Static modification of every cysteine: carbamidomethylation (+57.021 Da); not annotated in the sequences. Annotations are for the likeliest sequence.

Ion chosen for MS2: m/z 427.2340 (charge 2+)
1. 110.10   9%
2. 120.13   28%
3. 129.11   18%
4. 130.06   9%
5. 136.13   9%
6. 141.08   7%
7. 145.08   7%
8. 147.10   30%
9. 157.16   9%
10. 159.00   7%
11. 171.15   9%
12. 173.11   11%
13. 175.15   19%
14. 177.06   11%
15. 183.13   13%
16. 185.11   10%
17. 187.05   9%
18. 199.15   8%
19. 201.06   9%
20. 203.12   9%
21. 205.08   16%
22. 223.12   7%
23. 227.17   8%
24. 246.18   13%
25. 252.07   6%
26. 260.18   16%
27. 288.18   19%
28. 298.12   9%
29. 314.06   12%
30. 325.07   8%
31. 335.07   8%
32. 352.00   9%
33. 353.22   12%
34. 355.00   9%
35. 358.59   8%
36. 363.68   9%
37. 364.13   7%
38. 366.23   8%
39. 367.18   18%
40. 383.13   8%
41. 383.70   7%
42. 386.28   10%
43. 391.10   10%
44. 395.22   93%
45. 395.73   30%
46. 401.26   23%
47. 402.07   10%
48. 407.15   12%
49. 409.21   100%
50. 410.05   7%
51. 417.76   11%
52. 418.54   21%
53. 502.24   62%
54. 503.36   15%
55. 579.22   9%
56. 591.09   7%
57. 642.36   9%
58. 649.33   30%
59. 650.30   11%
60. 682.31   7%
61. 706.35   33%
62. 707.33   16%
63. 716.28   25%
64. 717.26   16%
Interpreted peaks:
175.15	y_1 +R
288.18	y_2 +L
401.26	y_3 +I
502.24	y_4 +T
649.33	y_5 +F
706.35	y_6 +G
205.08	b_2 +M(+15.99)G
352.00	b_3 +F
187.05	b_2-H2O
177.06	a_2
120.13	imm(F)
503.36	y_4 isotope
650.30	y_5 isotope
707.33	y_6 isotope
Ranking:
#1 M(+15.99)GFTILR [0.99]
Error: +0.8 ppm; Share of listed intensity explained: 29%; Protein's organism: Mus musculus; Precursor neutral mass: 852.453 Da; Residues the ladder does not order: none

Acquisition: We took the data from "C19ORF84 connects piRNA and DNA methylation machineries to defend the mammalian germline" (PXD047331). Organism(s): Mus musculus. Enzyme: trypsin. Acquired on Orbitrap Fusion Lumos with HCD. Expect fragment mass errors of up to 0.5 m/z.